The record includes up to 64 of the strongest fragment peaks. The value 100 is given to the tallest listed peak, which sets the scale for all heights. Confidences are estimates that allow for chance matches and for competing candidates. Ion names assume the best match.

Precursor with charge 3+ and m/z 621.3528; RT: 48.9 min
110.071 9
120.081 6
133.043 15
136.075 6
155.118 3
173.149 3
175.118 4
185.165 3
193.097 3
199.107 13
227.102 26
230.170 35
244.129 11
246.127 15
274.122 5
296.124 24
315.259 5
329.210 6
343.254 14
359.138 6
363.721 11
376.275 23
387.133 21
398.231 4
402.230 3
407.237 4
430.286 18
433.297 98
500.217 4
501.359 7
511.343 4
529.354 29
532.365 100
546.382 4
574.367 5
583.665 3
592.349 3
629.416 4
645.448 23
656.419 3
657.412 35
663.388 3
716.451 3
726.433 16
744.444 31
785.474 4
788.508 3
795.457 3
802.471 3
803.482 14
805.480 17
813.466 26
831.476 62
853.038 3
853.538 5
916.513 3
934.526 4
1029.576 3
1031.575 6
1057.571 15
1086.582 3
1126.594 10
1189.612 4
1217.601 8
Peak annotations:
y1+ +K(tmt) 376.275
y2+ +G 433.297
y3+ +V 532.365
y4+ +I 645.448
y5+ +C(cam) 805.480
y6+ +E 934.526
y7+ +P 1031.575
b1+ +(tmt)-L 343.254
b2+ +S 430.286
b3+ +V 529.354
b4+ +Q 657.412
b5+ +S 744.444
b6+ +S 831.476
b8+ +PE 1057.571
b9+ +C(cam) 1217.601
y6-H2O+ 916.513
b3-H2O+ 511.343
b5-H2O+ 726.433
b6-H2O+ 813.466
a1+ 315.259
a3+ 501.359
a4+ 629.416
a5+ 716.451
a6+ 803.482
a8+ 1029.576
a9+ 1189.612
int. PE-CO 199.107
int. PE 227.102
int. C(cam)I-CO 246.127
int. C(cam)I 274.122
int. PEC(cam) 387.133
int. PEC(cam)I 500.217
C(cam) immonium 133.043
intact tag 230.170
Proposed sequence: (tmt)-LSVQSSPEC(cam)IVGK(tmt)
Probability: 0.99
Alternatives: -
Theoretical neutral mass: 1861.0385 Da
Share of listed intensity explained: 82%
Protein match: Coagulation factor XIII A chain (F13a1, Q8BH61)
Location: 145-157
Neutral mass: 1861.037 Da
Order taken from the database: none

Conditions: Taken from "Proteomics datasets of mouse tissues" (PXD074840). Sample organism: Mus musculus. Sample conditions: strain: C57BL/6N; sex: male and female mixed in TMT set. Proteins were subjected to digestion with trypsin. Spectra were acquired by HCD fragmentation; the instrument was Orbitrap Exploris 240.